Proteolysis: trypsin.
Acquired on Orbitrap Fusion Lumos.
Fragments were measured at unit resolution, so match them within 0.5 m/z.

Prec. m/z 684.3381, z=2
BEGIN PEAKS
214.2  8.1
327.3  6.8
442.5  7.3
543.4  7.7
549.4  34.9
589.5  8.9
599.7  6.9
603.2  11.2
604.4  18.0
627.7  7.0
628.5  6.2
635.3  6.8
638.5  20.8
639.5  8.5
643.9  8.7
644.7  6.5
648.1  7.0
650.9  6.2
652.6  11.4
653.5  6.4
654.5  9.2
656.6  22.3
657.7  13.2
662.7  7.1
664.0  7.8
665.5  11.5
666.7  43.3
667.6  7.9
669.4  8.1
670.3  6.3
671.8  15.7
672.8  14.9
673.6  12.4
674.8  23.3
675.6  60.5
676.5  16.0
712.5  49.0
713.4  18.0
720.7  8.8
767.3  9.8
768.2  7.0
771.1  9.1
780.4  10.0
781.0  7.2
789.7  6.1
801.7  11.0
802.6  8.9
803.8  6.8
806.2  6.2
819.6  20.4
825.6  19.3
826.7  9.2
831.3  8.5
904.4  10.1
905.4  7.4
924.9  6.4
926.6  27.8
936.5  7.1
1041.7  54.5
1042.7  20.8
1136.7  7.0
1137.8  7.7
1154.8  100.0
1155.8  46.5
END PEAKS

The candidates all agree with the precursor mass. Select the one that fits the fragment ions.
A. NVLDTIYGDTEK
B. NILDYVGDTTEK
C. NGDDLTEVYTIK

A, NVLDTIYGDTEK. Match counts for b and y ions: 13 for A, 1 for B and 1 for C.

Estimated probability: 0.99
Peak labels:
549.4	y_5
712.5	y_6
825.6	y_7
926.6	y_8
1041.7	y_9
1154.8	y_10
627.7	y_11++
214.2	b_2
327.3	b_3
442.5	b_4
543.4	b_5
656.6	b_6
819.6	b_7
1136.7	y_10-H2O
1137.8	y_10-NH3
638.5	b_6-H2O
675.6	parent-H2O++
713.4	y_6 13C
826.7	y_7 13C
1042.7	y_9 13C
1155.8	y_10 13C